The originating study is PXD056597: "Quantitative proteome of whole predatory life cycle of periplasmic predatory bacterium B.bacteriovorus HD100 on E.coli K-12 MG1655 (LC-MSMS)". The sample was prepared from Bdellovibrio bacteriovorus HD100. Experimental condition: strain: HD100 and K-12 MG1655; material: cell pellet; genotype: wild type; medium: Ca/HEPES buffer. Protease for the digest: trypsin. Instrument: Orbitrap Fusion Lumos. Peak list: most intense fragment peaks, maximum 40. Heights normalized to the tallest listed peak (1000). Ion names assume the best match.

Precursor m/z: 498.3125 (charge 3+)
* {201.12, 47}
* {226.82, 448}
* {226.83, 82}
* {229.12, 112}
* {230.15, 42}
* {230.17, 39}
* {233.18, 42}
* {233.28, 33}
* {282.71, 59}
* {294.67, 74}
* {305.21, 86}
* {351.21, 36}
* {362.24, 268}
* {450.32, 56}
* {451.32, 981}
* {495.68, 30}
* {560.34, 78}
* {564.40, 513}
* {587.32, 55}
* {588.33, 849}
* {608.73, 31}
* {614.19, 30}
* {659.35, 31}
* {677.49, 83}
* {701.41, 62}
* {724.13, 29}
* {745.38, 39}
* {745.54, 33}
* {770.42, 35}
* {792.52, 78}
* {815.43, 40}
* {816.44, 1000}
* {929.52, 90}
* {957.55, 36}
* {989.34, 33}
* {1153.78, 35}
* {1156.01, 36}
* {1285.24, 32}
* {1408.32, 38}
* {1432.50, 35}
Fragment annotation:
internal-ID-CO	201.12
internal-ID	229.12
y2 2+	282.71
whole tag	305.21
b1	362.24
y1	451.32
a3	560.34
y2	564.40
b3	588.33
y3	677.49
b4	701.41
y4	792.52
b5	816.44
b6	929.52
Rank 1: (tmtpro)-GPEIDLLK(tmtpro) - confident
PTMs: a TMTpro tag on the N-terminus and a TMTpro tag on K8 | Chemical formula: C56[13C]14H119N11[15N]4O19 | Share of listed intensity explained: 75% | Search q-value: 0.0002